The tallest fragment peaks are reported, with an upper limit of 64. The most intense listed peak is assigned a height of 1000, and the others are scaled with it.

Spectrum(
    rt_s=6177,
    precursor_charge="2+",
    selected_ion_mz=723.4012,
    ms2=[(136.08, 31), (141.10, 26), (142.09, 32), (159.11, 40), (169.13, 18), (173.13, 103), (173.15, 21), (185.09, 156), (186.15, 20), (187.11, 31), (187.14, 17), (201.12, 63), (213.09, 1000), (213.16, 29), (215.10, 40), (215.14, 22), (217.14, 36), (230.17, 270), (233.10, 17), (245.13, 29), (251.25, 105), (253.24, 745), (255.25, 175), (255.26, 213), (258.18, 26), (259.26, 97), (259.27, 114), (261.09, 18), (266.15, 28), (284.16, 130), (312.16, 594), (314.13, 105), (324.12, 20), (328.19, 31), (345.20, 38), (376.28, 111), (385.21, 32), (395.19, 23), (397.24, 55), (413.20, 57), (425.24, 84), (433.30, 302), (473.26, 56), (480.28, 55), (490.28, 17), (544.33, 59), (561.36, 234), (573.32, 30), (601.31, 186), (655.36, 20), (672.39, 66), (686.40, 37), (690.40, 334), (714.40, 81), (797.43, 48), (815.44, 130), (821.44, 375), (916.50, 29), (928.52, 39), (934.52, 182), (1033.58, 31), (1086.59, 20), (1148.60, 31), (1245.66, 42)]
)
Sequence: VTPDVLMEQGK(+229.16)
Reliability: 0.90
Not ruled out: none close
Modifications: a TMT 6/10/11-plex tag on K11
Theoretical neutral mass: 1444.7799 Da
Explained intensity: 44%
Order not fixed by the main ion series: V1-T2, P3-D4
Ion assignments: y1 = 376.28 | y2 = 433.30 | y3 = 561.36 | y4 = 690.40 | y5 = 821.44 | y6 = 934.52 | y9 = 1245.66 | b2 = 201.12 | b4 = 413.20 | y3-NH3 = 544.33 | y4-H2O = 672.39 | b4-H2O = 395.19 | a2 = 173.13 | a4 = 385.21 | p-H2O^2 = 714.40 | internal-PDV = 312.16 | internal-TPD = 314.13 | internal-DVL = 328.19 | internal-PDVL = 425.24 | whole tag = 230.17

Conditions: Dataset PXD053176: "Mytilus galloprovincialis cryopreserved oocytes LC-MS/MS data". Sample source (organism): Mytilus galloprovincialis. Digestion was done with trypsin. The instrument was LTQ Orbitrap Elite.